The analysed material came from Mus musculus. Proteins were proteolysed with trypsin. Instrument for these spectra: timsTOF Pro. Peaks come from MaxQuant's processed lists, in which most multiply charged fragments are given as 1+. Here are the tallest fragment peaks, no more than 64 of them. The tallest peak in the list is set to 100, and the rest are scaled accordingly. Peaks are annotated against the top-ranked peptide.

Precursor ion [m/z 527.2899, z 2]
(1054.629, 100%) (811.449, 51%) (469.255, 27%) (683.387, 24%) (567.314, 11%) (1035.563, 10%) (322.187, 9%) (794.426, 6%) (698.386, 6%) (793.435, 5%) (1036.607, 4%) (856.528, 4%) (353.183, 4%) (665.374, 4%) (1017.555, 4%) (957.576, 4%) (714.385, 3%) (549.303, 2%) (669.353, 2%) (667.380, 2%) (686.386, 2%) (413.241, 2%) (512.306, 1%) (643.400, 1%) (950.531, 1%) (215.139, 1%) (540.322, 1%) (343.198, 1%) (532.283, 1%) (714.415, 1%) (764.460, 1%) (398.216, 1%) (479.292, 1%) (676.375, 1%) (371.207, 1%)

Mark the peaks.
322.187 y2, 469.255 y3, 683.387 y4, 811.449 y5, 665.374 y4-H2O, 794.426 y5-NH3, 353.183 b3-H2O, 567.314 b4-H2O, 714.385 b5-H2O, 215.139 a2, 343.198 a3

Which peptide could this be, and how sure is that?
1. EIQK[hydroxyisobutyryl]FFR - fairly high, 90%

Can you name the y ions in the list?
y2, y3, y4 and y5.

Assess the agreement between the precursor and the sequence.
Against the calculated m/z of 527.2900, the error is -0.2 ppm.

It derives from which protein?
Acyl-coenzyme A amino acid N-acyltransferase 1 (Acnat1, A2AKK5), residues 400 to 406; it is shared, with other genes numbering 1.